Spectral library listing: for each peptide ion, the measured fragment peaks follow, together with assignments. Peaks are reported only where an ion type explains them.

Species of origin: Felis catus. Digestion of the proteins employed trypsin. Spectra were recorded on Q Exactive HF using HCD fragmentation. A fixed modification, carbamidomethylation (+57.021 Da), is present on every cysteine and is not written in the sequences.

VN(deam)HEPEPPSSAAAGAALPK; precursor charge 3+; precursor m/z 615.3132
129.103 189 y1-H2O
130.086 45 y1-NH3
131.082 51 int(SA-CO)
143.082 103 int(AA)
147.113 131 y1
157.097 44 int(PS-CO)
159.077 65 int(SA)
167.082 49 int(PS-H2O)
185.092 79 int(PS)
195.113 58 int(PP)
199.108 46 int(EP-CO)
200.103 172 int(AAG)
226.155 147 y2-H2O
227.103 208 int(EP)
230.115 46 int(SAA)
244.166 999 y2
249.099 39 int(HE-H2O)
253.093 45 int(N(deam)H)
264.135 94 int(PPS-H2O)
267.108 122 int(HE)
271.140 170 int(AAAG)
282.146 103 int(PPS)
313.187 38 int(GAAL)
324.156 156 int(PEP)
334.154 60 b3-H2O
352.163 261 b3
357.251 123 y3
369.180 45 int(PPSS)
382.134 63 int(N(deam)HE)
393.676 48 b7-H2O(2+)
402.680 349 b7(2+)
428.287 42 y4
451.206 84 b8(2+)
453.208 78 a4
463.195 85 b4-H2O
481.205 482 b4
493.202 83 int(HEPE)
494.723 54 b9(2+)
529.233 70 b10-H2O(2+)
538.240 42 b10(2+)
556.346 291 y6
564.750 95 b11-H2O(2+)
569.324 101 y13(2+)
573.757 42 b11(2+)
578.260 83 b5
627.385 266 y7
679.301 38 a6
689.288 52 b6-H2O
698.422 218 y8
707.299 413 b6
769.451 61 y9
804.351 81 b7
856.495 72 y10
943.533 66 y11
1040.570 39 y12
Assignment confidence: 0.95